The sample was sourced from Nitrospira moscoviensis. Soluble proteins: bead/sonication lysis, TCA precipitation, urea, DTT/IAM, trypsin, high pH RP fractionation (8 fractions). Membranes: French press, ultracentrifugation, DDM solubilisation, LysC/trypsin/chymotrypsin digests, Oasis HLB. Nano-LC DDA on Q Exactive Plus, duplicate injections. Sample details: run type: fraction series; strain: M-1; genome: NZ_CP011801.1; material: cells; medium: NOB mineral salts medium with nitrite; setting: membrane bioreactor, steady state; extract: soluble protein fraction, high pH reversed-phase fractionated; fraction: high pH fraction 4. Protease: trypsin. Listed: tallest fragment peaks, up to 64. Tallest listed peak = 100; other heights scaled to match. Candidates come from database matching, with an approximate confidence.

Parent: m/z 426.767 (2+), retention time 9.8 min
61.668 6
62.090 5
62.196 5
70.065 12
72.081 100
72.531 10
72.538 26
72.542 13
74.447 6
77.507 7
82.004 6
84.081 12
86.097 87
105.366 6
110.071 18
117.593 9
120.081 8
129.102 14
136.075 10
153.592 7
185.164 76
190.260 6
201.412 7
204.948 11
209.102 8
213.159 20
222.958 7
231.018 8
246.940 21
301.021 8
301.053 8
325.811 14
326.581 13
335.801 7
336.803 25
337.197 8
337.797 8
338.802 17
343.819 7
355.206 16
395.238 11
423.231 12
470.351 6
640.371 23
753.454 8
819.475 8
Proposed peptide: VLATIHAK - 0.90
Theoretical neutral mass: 851.5229 Da | Matched intensity: 54% | Cleavages seen: 3 of 7 | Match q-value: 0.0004 | Source protein: Putative CRISPR-associated protein Cas8a1/Csx13 (NITMOv2_1505, A0A0K2GAE4) | Location: 246-253 | Protein's organism: Nitrospira moscoviensis | Precursor neutral mass: 851.519 Da | Stretches of unproven order: A3-I5, H6-K8
Fragment assignments:
61.668 6 ?
62.090 5 ?
62.196 5 ?
70.065 12 ?
72.081 100 imm(V)
72.531 10 ?
72.538 26 ?
72.542 13 ?
74.447 6 ?
77.507 7 ?
82.004 6 ?
84.081 12 imm(K-NH3)
86.097 87 imm(L/I)
105.366 6 ?
110.071 18 imm(H)
117.593 9 ?
120.081 8 ?
129.102 14 y1-H2O
136.075 10 ?
153.592 7 ?
185.164 76 a2
190.260 6 ?
201.412 7 ?
204.948 11 ?
209.102 8 int(HA)
213.159 20 b2
222.958 7 ?
231.018 8 ?
246.940 21 ?
301.021 8 ?
301.053 8 ?
325.811 14 ?
326.581 13 ?
335.801 7 ?
336.803 25 ?
337.197 8 y3-H2O
337.797 8 ?
338.802 17 ?
343.819 7 ?
355.206 16 y3
395.238 11 ?
423.231 12 ?
470.351 6 ?
640.371 23 y6
753.454 8 y7
819.475 8 ?